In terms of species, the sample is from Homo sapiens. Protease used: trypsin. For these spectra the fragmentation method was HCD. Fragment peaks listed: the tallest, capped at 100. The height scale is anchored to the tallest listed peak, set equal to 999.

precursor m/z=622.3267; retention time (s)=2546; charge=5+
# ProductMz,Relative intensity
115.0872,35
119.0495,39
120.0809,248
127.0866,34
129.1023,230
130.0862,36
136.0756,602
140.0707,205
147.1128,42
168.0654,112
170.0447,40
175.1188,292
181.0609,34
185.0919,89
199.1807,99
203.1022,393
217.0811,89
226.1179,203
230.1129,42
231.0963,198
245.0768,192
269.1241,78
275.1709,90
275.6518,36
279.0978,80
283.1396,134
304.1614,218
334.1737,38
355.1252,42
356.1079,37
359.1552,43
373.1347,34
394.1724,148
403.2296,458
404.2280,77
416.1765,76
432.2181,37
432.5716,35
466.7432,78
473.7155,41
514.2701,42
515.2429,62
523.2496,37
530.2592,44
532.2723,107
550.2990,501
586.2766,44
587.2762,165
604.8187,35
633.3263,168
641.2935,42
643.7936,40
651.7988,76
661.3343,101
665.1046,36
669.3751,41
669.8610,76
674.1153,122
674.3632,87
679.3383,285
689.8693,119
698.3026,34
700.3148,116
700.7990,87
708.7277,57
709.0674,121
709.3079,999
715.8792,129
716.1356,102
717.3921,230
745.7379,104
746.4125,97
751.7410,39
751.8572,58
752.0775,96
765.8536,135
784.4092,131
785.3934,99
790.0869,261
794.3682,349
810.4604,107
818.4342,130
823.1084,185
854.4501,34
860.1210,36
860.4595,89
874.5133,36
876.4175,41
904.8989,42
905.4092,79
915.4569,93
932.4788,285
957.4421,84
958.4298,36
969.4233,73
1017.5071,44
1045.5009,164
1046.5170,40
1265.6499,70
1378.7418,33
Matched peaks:
- y1, 147.1128
- y3, 275.1709
- y5, 532.2723
- y7, 717.3921
- y8, 818.4342
- y9, 932.4788
- y9++, 466.7432
- y11++, 604.8187
- y12, 1265.6499
- y12++, 633.3263
- y13, 1378.7418
- y13++, 689.8693
- y14++, 746.4125
- y15++, 810.4604
- y16++, 874.5133
- y19+++, 708.7277
- y20+++, 751.7410
- y21+++, 790.0869
- y22+++, 823.1084
- b2, 231.0963
- b3, 359.1552
- b4, 416.1765
- b6, 641.2935
- y1-H2O, 129.1023
- y1-NH3, 130.0862
- y5-NH3, 515.2429
- y9-NH3, 915.4569
- a2, 203.1022
- int QGP, 283.1396
- int LGY, 334.1737
- int QFK, 404.2280
- immonium F, 120.0809
- immonium Y, 136.0756
- y19+++ isotope, 709.0674
- y20+++ isotope, 752.0775
Potential peptides:
  TEQGPQVDETQFKKILGYINTGKQEGAK, confident
Mass error: +1.2 ppm
Intensity explained: 38%
Cleavages seen: 19 of 27
Protein match: Aldehyde dehydrogenase, mitochondrial (ALDH2, P05091)
Protein positions: 356-383
Precursor neutral mass: 3106.597 Da
Residues whose order the peaks leave open: T1-E2, P5-Q6, T10-F12, Y18-I19, G22-K23, Q24-E25, G26-A27